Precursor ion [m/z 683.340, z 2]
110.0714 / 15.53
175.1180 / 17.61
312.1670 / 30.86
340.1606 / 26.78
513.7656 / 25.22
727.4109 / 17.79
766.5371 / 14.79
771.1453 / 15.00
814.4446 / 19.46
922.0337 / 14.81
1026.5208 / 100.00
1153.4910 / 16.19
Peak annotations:
  175.1180 y1 +R
  727.4109 y7
  814.4446 y8 +S
  1026.5208 y10 +PD
  513.7656 y10^2
  340.1606 b5
  312.1670 a5
Ranked matches:
1. GGGPAPDSPEAIAAR, 90%
PTMs: none
Explained intensity: 76%
Bonds covered: 4 of 14
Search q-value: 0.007

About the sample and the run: Digestion was done with trypsin. Instrument used: Q Exactive. Fragmentation used: HCD.